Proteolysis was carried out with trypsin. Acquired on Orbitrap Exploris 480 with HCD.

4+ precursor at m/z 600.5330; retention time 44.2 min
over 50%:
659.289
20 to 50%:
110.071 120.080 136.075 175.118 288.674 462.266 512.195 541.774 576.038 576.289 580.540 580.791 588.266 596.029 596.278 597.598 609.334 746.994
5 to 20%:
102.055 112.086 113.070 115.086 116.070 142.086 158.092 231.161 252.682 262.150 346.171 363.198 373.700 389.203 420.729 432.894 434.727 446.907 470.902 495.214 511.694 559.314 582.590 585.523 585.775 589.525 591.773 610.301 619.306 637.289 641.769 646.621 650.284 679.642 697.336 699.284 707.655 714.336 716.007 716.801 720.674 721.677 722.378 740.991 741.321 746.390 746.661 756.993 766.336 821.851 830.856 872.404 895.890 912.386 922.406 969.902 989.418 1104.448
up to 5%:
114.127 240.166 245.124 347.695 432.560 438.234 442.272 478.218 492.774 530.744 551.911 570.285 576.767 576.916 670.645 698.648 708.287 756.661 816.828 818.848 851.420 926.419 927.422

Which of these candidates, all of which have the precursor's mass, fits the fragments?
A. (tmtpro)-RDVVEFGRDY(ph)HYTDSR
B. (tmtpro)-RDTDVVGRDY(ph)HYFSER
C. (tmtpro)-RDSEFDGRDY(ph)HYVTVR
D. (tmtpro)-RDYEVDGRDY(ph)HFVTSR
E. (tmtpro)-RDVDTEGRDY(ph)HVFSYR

D, that is, (tmtpro)-RDYEVDGRDY(ph)HFVTSR.

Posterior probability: 99%
Ions assigned: imm. E = 102.055 | imm. H = 110.071 | imm. R-NH3 = 112.086 | imm. F = 120.080 | imm. Y = 136.075 | y_1-NH3 = 158.092 | y_1 = 175.118 | b_1(2+) = 231.161 | y_2-NH3 = 245.124 | y_2 = 262.150 | b_2(2+) = 288.674 | y_3-NH3 = 346.171 | y_3 = 363.198 | y_6(2+) = 373.700 | b_8(3+) = 432.560 | b_8(3+) M+1 = 432.894 | b_4(2+) = 434.727 | y_4 = 462.266 | b_9(3+) = 470.902 | y_7(2+) = 495.214 | b_6(2+) = 541.774 | b_10(3+) = 551.911 | b_2-NH3 = 559.314 | b_7(2+) = 570.285 | prec-H3PO4(4+) = 576.038 | prec-H3PO4(4+) M+1 = 576.289 | prec-H2O(4+) = 596.029 | prec-NH3(4+) = 596.278 | b_11(3+) = 597.598 | y_5 = 609.334 | b_12(3+) = 646.621 | y_10-H2O(2+) = 650.284 | y_10(2+) = 659.289 | b_13(3+) = 679.642 | b_9-NH3(2+) = 697.336 | y_11-NH3(2+) = 708.287 | y_11(2+) = 716.801 | b_3-NH3 = 722.378 | y_6 = 746.390 | y_12(2+) = 766.336 | b_10-NH3(2+) = 818.848 | y_13-H2O(2+) = 821.851 | y_13(2+) = 830.856 | b_4-NH3 = 851.420 | b_11(2+) = 895.890 | y_14(2+) = 912.386 | y_15(2+) = 969.902 | y_7 = 989.418 | y_8 = 1104.448